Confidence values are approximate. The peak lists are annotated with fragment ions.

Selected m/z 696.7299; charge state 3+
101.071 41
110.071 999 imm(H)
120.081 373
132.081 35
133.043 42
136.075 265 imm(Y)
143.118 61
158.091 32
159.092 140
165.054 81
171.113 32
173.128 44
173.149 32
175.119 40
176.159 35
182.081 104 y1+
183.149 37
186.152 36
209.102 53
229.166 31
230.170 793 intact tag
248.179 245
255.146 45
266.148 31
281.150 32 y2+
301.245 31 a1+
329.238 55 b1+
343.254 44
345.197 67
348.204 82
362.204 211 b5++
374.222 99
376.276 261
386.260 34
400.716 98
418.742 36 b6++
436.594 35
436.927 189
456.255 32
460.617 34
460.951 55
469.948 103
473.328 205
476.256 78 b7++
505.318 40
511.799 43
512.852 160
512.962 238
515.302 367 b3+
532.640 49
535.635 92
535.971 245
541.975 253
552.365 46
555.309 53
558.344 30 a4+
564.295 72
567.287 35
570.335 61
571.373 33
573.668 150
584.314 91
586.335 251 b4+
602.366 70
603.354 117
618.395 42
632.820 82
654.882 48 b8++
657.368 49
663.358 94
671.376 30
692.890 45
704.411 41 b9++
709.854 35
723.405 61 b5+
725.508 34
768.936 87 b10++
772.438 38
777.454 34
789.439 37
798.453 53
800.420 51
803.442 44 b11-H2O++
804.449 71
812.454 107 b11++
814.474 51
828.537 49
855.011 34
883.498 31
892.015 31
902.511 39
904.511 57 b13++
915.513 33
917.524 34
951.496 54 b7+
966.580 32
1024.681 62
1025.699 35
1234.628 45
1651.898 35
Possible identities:
* [TMT6plex]-VADAHLDK[TMT6plex]VESIAVY (prob. 99%)
Modified residues: a TMT 6/10/11-plex tag on the N-terminus and a TMT 6/10/11-plex tag on K8; Molecular formula: C89[13C]8H156N20[15N]2O28; Mass error: +0.5 ppm; Share of listed intensity explained: 39%

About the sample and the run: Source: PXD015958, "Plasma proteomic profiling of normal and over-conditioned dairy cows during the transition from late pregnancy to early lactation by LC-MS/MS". Species of origin: Bos taurus. Recorded for this sample: strain: Holstein; material: blood plasma. The protein sample was treated with trypsin for digestion. Acquisition instrument: Q Exactive Plus.